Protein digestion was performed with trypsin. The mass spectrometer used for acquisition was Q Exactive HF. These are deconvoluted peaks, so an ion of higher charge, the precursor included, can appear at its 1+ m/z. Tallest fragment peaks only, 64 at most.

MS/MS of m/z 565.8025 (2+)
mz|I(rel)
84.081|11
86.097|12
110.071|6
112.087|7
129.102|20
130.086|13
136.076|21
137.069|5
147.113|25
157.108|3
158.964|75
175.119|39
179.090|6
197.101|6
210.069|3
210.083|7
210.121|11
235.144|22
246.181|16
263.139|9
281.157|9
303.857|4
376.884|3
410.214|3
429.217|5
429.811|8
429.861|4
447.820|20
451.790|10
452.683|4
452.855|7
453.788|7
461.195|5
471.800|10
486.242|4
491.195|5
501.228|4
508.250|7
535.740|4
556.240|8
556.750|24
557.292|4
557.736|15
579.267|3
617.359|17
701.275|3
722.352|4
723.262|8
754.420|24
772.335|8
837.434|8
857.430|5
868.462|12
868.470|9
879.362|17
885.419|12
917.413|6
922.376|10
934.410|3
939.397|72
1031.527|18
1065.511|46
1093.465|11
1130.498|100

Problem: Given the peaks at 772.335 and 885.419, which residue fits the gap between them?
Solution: Taking the difference yields 113.084, in agreement with leucine or isoleucine (L/I), residue mass 113.084.

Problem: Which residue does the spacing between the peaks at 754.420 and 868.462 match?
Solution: The step is 114.042; asparagine (N) has residue mass 114.043 and matches it.

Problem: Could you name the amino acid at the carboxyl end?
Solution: Lysine, i.e. K.

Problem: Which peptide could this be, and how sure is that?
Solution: VYNHSNGIVK
Estimated confidence: 99%
Not ruled out: none

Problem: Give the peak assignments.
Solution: 84.081 is immonium K-NH3 | 86.097 is immonium L/I | 110.071 is immonium H | 129.102 is y1-H2O | 130.086 is y1-NH3 | 136.076 is immonium Y | 147.113 is y1 | 235.144 is a2 | 246.181 is y2 | 263.139 is b2 | 557.292 is precursor-NH3^2+ | 617.359 is y6 | 754.420 is y7 | 772.335 is b7 | 857.430 is a8 | 868.462 is y8 | 885.419 is b8 | 1031.527 is y9

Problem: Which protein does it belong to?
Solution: ABC-type nitrate/sulfonate/bicarbonate transport system, ATPase component (NCAV_1206, A0A2K5ARU5), residues 12 to 21.

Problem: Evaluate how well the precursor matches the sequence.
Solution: The theoretical m/z is 565.8013, which gives an error of +2.2 ppm.

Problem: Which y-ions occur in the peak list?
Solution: y1, y2, y6, y7, y8 and y9.